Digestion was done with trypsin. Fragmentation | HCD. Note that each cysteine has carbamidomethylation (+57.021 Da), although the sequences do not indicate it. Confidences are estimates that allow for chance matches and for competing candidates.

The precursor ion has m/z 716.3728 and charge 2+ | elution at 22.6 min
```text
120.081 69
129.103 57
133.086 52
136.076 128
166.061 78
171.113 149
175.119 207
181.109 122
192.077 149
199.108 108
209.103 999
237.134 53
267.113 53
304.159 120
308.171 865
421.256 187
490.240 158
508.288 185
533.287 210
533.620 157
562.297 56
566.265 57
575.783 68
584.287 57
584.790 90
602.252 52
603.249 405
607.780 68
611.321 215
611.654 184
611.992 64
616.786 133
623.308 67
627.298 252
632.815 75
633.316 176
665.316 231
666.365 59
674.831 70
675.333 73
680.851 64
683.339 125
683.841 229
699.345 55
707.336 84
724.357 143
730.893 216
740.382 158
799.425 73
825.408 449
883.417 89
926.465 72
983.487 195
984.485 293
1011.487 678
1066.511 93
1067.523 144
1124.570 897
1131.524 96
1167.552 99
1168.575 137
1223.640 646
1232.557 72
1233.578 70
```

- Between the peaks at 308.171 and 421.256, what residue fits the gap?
  The two peaks differ by 113.085; this matches leucine or isoleucine (L/I), residue mass 113.084.

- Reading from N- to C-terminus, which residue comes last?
  Arginine (R)

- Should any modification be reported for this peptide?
  Modifications to report: none.

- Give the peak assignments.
  175.119 y1
508.288 y4
623.308 y5
724.357 y6
825.408 y7
1011.487 y8
1124.570 y9
1223.640 y10
680.851 y11²⁺
209.103 b2
308.171 b3
421.256 b4
707.336 y6-NH3
181.109 a2
237.134 internal HV
136.076 imm(Y)

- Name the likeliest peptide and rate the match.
  AHVLWTTDIYGR [99%]
Likely co-fragmented peptide: TPTM(+15.99)GWLHWER (2+), giving b2 199.108, y2 304.159, y3 490.240, y4 627.298, y5 740.382, y6 926.465, y7 983.487